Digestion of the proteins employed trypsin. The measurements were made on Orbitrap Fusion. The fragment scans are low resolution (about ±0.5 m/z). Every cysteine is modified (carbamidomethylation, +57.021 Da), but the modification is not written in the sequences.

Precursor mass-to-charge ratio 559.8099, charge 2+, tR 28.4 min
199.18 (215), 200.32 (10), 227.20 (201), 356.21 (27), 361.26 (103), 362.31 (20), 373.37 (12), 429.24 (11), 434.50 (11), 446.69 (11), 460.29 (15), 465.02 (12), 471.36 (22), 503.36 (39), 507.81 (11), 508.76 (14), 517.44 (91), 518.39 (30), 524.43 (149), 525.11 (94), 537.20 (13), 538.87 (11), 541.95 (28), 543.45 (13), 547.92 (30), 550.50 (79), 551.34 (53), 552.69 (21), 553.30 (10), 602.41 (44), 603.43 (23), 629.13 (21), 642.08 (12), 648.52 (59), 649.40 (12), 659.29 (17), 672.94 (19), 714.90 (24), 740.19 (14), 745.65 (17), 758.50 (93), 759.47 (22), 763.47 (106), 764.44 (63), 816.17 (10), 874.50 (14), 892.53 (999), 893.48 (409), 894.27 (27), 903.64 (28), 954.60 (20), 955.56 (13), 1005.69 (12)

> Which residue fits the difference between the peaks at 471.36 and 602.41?
The spacing comes out at 131.05. That corresponds to methionine (M), residue mass 131.04.

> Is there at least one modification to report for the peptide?
No, there is none to report.

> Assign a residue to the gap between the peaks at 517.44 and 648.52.
The spacing of 131.08 matches methionine (M), whose residue mass is 131.04.

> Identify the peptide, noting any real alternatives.
LIEDMGVTIK
Certainty: confident, 99%

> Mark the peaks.
a2 199.18; b2 227.20; b3 356.21; y3 361.26; y3 13C 362.31; b4 471.36; y9(2+) 503.36; y5 517.44; y5 13C 518.39; b5 602.41; b5 13C 603.43; y6 648.52; y6 13C 649.40; b7 758.50; b7 13C 759.47; y7 763.47; y7 13C 764.44; y8 892.53; y8 13C 893.48

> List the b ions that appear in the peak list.
b2, b3, b4, b5 and b7.

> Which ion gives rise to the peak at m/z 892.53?
For m/z 892.53, the assignment is y8: the last 8 residues (EDMGVTIK), charge 1+.